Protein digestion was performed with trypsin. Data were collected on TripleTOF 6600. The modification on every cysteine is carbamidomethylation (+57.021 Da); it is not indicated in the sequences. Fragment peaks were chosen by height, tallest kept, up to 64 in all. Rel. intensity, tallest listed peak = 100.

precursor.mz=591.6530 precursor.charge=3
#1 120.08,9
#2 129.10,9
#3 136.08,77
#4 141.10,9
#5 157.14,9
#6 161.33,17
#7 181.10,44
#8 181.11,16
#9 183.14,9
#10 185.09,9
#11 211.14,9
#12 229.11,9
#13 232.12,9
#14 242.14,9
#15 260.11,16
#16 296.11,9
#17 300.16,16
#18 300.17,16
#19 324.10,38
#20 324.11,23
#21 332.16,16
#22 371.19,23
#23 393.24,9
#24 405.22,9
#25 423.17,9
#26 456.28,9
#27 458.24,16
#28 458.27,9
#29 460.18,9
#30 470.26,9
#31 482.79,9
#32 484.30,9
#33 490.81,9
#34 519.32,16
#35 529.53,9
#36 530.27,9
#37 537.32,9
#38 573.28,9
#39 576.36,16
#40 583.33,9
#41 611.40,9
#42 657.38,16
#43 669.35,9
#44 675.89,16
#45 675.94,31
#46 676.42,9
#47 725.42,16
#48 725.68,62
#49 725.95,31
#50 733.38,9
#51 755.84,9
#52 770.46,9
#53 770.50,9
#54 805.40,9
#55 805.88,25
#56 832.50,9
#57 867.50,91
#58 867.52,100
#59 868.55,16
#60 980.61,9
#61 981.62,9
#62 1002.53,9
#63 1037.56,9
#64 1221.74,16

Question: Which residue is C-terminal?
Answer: Arginine (R)

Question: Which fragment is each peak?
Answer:
* 181.11 = y_2++ +WR
* 458.24 = y_3+ +P
* 657.38 = y_5+ +KA
* 770.46 = y_6+ +L
* 867.52 = y_7+ +P
* 980.61 = y_8+ +L
* 490.81 = y_8++
* 519.32 = y_9++ +G
* 1221.74 = y_11+ +AL
* 611.40 = y_11++
* 675.89 = y_12++ +E
* 725.42 = y_13++ +V
* 324.10 = b_2+ +YC
* 423.17 = b_3+ +V
* 296.11 = a_2+
* 300.16 = internal VEA
* 371.19 = internal EALG
* 460.18 = internal CVEA
* 136.08 = Imm-Y
* 981.62 = y_8+ isotope

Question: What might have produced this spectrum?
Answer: YCVEALGLPLKAPWR [confident]

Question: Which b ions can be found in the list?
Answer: b2 and b3.

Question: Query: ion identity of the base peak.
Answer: m/z 867.52 corresponds to y_7+, i.e. the last 7 residues (PLKAPWR), charge 1+.

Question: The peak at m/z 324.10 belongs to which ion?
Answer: Peak m/z 324.10 -> b_2+: the first 2 residues (YC), charge 1+.

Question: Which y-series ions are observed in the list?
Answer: y2, y3, y5, y6, y7, y8, y9, y11, y12 and y13.